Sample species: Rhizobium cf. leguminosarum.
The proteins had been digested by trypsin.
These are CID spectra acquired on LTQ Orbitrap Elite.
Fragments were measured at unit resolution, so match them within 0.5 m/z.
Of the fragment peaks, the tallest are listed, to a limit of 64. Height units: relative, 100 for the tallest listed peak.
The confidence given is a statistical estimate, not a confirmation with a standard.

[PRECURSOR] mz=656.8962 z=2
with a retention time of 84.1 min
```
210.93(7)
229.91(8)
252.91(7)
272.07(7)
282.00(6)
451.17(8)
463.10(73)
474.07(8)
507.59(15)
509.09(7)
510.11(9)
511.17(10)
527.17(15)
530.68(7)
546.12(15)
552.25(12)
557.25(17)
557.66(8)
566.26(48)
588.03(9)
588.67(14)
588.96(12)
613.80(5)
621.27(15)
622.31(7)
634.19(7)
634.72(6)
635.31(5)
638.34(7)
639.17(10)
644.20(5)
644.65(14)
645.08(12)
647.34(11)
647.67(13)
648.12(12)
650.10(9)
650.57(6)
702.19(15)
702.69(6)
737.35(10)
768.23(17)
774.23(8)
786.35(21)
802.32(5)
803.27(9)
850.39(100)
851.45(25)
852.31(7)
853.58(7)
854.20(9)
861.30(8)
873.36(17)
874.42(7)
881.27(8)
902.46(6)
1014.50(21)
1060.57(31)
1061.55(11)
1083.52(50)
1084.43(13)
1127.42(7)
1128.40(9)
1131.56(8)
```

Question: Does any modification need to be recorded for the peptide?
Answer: The answer is no.

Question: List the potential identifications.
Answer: TKPISPLLPIAY (99%)

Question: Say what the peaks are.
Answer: y2 (252.91), y4 (463.10), y7 (786.35), y8 (873.36), y10 (1083.52), b2 (229.91), b5 (527.17), b7 (737.35), b8 (850.39), b10 (1060.57), b10^2 (530.68), b11 (1131.56), b11^2 (566.26), b5-H2O (509.09), b5-NH3 (510.11), precursor-H2O^2 (647.67), b8 13C (851.45), y8 13C (874.42), b10 13C (1061.55), y10 13C (1084.43)

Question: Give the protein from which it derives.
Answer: Pseudouridine-5'-phosphate glycosidase (A4A59_011545, A0ACD5FBB6, Rhizobium leguminosarum), residues 2 to 13; number of other genes with the same peptide: 2.

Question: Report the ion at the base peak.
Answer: m/z 850.39 is labelled b8, which refers to the first 8 residues (TKPISPLL), charge 1+.

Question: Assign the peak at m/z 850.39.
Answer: The peak at m/z 850.39 is b8: the first 8 residues (TKPISPLL), charge 1+.